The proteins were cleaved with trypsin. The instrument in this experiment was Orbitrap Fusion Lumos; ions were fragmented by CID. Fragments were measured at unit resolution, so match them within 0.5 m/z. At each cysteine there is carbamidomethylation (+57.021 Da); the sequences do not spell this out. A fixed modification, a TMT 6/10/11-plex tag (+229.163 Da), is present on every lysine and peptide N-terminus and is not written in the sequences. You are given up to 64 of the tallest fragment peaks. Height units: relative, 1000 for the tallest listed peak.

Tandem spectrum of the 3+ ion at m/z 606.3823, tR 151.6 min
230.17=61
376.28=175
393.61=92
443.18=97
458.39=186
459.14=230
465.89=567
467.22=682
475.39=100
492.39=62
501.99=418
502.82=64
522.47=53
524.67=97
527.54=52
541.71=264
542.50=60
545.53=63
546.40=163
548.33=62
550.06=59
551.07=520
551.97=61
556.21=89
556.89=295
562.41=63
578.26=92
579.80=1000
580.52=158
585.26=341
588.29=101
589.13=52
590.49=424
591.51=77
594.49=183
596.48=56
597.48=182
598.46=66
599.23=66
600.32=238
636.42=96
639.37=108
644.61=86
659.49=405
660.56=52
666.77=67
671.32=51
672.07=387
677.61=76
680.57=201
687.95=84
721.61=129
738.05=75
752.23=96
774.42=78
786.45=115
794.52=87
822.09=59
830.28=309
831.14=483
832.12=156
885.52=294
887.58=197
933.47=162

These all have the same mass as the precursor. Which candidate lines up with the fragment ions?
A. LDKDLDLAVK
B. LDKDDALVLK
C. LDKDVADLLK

Option A: LDKDLDLAVK.

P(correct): 99%
Fragment annotation:
| m/z | ion |
|---|---|
| 376.28 | y(1) |
| 458.39 | b(2) |
| 465.89 | b(4)^2 |
| 475.39 | y(2) |
| 501.99 | y(7)^2 |
| 522.47 | b(5)^2 |
| 546.40 | y(3) |
| 579.80 | b(6)^2 |
| 636.42 | b(7)^2 |
| 659.49 | y(4) |
| 660.56 | y(4) M+1 |
| 672.07 | b(8)^2 |
| 680.57 | y(8)^2 |
| 721.61 | b(9)^2 |
| 738.05 | y(9)^2 |
| 774.42 | y(5) |
| 887.58 | y(6) |